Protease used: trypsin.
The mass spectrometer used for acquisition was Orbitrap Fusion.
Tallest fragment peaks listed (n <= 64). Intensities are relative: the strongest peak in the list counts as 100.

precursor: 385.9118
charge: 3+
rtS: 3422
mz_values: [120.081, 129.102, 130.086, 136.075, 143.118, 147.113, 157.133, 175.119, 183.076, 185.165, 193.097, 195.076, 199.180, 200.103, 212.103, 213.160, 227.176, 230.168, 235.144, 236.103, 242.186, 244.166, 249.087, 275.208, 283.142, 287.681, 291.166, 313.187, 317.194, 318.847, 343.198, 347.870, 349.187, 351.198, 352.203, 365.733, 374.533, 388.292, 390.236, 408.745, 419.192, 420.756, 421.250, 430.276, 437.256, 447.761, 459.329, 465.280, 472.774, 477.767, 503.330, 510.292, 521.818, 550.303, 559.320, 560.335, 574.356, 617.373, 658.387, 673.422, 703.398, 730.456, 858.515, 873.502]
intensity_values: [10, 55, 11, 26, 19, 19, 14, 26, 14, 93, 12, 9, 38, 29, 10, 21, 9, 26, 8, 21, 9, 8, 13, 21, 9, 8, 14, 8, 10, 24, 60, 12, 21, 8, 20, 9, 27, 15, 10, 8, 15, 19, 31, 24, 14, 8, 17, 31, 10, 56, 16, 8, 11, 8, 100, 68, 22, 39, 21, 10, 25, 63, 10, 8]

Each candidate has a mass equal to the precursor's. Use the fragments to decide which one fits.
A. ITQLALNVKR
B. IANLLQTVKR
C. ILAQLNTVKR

Best fit: C
b and y ion matches: 3 for A, 3 for B and 9 for C.

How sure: almost certain, 99%
Peak assignments:
y6 730.456
y5 617.373
a2 199.180
y8++ 465.280
y7-NH3++ 421.250
y1 175.119
y7-H2O++ 420.756
y4 503.330
y9++ 521.818
y7 858.515
b2 227.176
y6++ 365.733
internal-LAQ 313.187
Probably co-isolated: NPAGIEDALKK (3+, m/z 385.88): y1 147.113, b2 212.103, y2 275.208, b3 283.142, y3 388.292, y4 459.329, y5 574.356, y6 703.398, y8 873.502